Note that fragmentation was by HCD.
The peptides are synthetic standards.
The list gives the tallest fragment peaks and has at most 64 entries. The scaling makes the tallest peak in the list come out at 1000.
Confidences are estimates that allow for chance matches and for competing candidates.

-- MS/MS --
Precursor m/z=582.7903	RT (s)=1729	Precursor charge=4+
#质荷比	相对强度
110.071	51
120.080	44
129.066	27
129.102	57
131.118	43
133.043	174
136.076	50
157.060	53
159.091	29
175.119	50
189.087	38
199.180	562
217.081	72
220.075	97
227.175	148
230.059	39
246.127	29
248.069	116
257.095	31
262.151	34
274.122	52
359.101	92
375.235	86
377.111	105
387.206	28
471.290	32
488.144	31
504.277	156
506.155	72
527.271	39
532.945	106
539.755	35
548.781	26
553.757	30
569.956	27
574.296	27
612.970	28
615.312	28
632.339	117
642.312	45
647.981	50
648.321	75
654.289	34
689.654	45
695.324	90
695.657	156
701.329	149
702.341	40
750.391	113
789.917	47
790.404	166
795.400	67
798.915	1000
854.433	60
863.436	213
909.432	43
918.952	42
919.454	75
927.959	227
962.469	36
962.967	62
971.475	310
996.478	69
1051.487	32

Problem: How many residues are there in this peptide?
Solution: Peptide length = 19 residues.

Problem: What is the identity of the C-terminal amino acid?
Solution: Arginine, R.

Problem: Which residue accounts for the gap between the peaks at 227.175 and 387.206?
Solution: The gap equals 160.031 and corresponds to cysteine (C) with carbamidomethylation, which has a residue mass of 160.031.

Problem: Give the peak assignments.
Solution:
175.12: y1
262.15: y2
375.24: y3
504.28: y4
632.34: y5
795.40: y6
996.48: y8
750.39: y12++
798.92: y13++
532.95: y13+++
863.44: y14++
927.96: y15++
971.48: y16++
647.98: y16+++
1051.49: y17++
701.33: y17+++
227.18: b2
387.21: b3
615.31: y5-NH3
789.92: y13-H2O++
790.40: y13-NH3++
854.43: y14-H2O++
918.95: y15-H2O++
962.47: y16-H2O++
962.97: y16-NH3++
199.18: a2
189.09: internal-SE-CO
217.08: internal-SE
220.08: internal-C(cam)S-CO
230.06: internal-C(cam)S-H2O
246.13: internal-LC(cam)-CO
248.07: internal-C(cam)S
274.12: internal-LC(cam)
359.10: internal-C(cam)SE-H2O
377.11: internal-C(cam)SE
506.16: internal-C(cam)SEE
110.07: imm H
133.04: imm C(cam)
136.08: imm Y
648.32: y16+++ M+1
919.45: y15-H2O++ M+1

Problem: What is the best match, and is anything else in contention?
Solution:
  LLC(cam)SEEPPRLHSNYQEISR: 0.99

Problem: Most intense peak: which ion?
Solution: m/z 798.915 is identified as y13++, representing the last 13 residues (PPRLHSNYQEISR), charge 2+.

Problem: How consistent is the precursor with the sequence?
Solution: The computed m/z is 582.7905; the error is therefore -0.3 ppm.

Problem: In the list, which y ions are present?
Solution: y1, y2, y3, y4, y5, y6, y8, y12, y13, y14, y15, y16 and y17.

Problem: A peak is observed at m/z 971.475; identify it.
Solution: Ion y16++ is the peak at m/z 971.475: the last 16 residues (SEEPPRLHSNYQEISR), charge 2+.